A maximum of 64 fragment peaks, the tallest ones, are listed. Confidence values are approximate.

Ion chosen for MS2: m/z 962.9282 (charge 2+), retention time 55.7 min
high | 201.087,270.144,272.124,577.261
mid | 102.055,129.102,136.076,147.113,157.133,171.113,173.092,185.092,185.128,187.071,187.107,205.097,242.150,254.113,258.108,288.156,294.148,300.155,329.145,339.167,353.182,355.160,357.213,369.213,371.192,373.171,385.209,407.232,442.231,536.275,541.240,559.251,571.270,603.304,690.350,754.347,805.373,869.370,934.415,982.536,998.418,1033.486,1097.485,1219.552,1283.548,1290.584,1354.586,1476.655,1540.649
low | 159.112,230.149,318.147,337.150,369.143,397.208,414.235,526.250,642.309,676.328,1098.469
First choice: AEALGEAGEVEDSMELM[Oxidation]K (prob. 0.99)
Mods: oxidation on M17
Formula: C78H129N19O33S2
Error: -1.2 ppm
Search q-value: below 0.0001
From protein: Putative RNA-binding protein Alsin2 (Alsin2, Q9VVI1)
Protein positions: 145-162
Species: Drosophila melanogaster
Neutral mass: 1923.842 Da
Order taken from the database: A1-E2, G8-E9, S13-M14
Peak labels:
| m/z | ion |
|---|---|
| 272.124 | b3 |
| 201.087 | b2 |
| 258.108 | int GEA |
| 294.148 | y2 |
| 1219.552 | y11-64 |
| 1283.548 | y11 |
| 173.092 | a2 |
| 371.192 | int EALG |
| 407.232 | y3 |
| 998.418 | y8 |
| 754.347 | y6 |
| 1290.584 | y12-64 |
| 1476.655 | y14-64 |
| 1097.485 | y9 |
| 1354.586 | y12 |
| 1033.486 | y9-64 |
| 1540.649 | y14 |
| 934.415 | y8-64 |
| 690.350 | y6-64 |
| 129.102 | y1-18 |
| 536.275 | y4 |
| 254.113 | b3-18 |
| 357.213 | a4 |
| 869.370 | y7 |
| 571.270 | b6 |
| 242.150 | int ALG |
| 147.113 | y1 |
| 300.155 | int LGE |
| 805.373 | y7-64 |
| 102.055 | Imm-E |
| 442.231 | b5 |
| 385.209 | b4 |
| 642.309 | b7 |
| 230.149 | y2-64 |
| 414.235 | a5 |

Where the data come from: Organism(s): Drosophila melanogaster. Cleaved with trypsin. MS instrument: Q Exactive | fragmentation: HCD.